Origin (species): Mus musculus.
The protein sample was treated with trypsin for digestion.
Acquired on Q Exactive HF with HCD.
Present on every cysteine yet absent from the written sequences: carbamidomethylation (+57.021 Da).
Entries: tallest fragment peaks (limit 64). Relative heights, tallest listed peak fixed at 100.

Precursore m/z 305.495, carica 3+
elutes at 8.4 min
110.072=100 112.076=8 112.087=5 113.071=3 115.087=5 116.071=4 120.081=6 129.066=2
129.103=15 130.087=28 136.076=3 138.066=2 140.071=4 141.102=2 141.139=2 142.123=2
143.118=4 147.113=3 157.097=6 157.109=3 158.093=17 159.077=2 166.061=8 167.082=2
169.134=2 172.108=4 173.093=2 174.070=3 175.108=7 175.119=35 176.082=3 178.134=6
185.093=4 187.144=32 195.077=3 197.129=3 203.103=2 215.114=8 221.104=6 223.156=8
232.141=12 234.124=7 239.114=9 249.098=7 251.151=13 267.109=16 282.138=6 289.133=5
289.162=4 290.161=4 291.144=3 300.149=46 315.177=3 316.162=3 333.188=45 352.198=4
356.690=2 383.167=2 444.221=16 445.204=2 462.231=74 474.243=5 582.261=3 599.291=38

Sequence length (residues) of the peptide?
8 amino acid residues.

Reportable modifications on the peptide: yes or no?
The answer is no.

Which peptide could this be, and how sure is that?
{"TTLHETGR": "near certain"}

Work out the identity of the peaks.
110.07 [immonium H], 112.09 [immonium R-NH3], 157.11 [y1-H2O], 158.09 [y1-NH3], 159.08 [int. TG], 175.11 [a2], 175.12 [y1], 185.09 [b2-H2O], 203.10 [b2], 215.11 [y2-NH3], 223.16 [int. LH-CO], 232.14 [y2], 239.11 [int. HE-CO], 249.10 [int. HE-H2O], 251.15 [int. LH], 267.11 [int. HE], 291.14 [y5-H2O^2], 300.15 [y5^2], 315.18 [y3-H2O], 316.16 [y3-NH3], 333.19 [y3], 352.20 [int. TLH], 356.69 [y6^2], 444.22 [y4-H2O], 445.20 [y4-NH3], 462.23 [y4], 582.26 [y5-NH3], 599.29 [y5]

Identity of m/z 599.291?
The annotation at m/z 599.291 is y5, which stands for the last 5 residues (HETGR), charge 1+.

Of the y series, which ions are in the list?
y1, y2, y3, y4, y5 and y6.

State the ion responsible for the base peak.
At m/z 110.072 the ion is immonium H, which denotes the immonium ion of histidine.

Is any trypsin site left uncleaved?
Zero.